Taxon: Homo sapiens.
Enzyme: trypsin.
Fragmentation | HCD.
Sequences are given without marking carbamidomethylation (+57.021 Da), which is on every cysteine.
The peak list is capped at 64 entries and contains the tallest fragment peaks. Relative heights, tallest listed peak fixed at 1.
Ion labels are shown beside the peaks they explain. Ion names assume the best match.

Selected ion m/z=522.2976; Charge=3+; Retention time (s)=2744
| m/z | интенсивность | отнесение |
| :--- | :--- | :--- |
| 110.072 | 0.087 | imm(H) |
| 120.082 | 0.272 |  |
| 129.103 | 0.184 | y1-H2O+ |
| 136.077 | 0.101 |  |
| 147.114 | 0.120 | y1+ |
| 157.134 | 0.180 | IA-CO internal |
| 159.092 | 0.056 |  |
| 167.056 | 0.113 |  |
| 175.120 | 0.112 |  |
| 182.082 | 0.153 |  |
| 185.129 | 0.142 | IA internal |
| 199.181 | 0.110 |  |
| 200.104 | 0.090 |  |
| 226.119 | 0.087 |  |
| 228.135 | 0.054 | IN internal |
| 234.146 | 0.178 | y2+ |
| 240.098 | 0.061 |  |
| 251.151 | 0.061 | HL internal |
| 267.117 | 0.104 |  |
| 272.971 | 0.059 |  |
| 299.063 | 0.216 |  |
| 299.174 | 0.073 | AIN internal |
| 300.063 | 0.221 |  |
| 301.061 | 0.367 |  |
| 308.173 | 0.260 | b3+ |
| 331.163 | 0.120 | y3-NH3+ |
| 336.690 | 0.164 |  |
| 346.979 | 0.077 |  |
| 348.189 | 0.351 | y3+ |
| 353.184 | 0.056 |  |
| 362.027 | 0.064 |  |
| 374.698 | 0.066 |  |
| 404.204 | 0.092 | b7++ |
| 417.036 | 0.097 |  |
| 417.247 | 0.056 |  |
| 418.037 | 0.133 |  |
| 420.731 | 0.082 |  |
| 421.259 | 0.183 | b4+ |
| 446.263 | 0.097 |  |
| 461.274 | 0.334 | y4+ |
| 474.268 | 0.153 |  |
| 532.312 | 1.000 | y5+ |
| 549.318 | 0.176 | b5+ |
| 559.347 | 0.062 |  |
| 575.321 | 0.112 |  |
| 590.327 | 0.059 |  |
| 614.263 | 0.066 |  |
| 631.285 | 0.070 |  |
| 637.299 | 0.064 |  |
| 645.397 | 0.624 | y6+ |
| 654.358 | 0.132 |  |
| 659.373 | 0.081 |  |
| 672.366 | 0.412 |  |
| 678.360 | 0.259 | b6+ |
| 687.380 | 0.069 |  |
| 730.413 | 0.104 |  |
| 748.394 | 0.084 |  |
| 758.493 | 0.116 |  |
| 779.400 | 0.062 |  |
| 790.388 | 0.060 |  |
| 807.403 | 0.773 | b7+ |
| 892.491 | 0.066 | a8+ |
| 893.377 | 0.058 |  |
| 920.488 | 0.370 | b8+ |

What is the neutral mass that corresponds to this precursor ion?
A neutral mass of 1563.871 Da follows from (m/z − 1.00728) × 3.

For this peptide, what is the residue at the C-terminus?
K = lysine.

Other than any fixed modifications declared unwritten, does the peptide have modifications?
Nope.

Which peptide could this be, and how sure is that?
AVHLQEELIAINSK
Estimated confidence: secure
Alternative assignments: none

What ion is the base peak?
Ion: y5+. m/z: 532.312. Corresponds to the last 5 residues (AINSK), charge 1+.

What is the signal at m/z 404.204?
Assignment for m/z 404.204: b7++, i.e. the first 7 residues (AVHLQEE), charge 2+.